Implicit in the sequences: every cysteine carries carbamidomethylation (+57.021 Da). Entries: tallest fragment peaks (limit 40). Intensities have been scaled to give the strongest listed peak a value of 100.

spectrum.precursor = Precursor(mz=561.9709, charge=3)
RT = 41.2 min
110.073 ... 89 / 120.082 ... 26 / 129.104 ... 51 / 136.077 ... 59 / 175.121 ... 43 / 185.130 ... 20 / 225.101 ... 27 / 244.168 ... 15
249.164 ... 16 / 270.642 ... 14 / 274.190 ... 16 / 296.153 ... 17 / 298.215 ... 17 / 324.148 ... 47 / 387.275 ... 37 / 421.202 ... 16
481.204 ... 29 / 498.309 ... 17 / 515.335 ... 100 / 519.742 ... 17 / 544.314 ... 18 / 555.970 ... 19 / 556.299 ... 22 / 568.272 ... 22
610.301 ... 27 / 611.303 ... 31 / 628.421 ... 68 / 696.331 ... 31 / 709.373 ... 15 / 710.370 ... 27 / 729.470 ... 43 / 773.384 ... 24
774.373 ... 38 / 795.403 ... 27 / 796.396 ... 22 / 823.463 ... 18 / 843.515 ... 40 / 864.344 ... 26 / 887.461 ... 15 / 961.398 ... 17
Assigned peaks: 175.121: y(1), 274.190: y(2), 387.275: y(3), 515.335: y(4), 628.421: y(5), 729.470: y(6), 843.515: y(7), 225.101: b(2), 421.202: b(7)^2, 498.309: y(4)-17, 519.742: b(9)-18^2, 555.970: precursor-18^3, 556.299: precursor-17^3, 110.073: Imm-H
Likeliest peptide: HSIKDMENTLQLVR - 99%
Formula: C71H122N22O23S; Precursor mass error: +8.0 ppm; Measured neutral mass: 1682.891 Da; Residues whose order the peaks leave open: H1-S2, I3-E7

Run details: The biological source of the sample is Homo sapiens. Precursor fragmentation: HCD.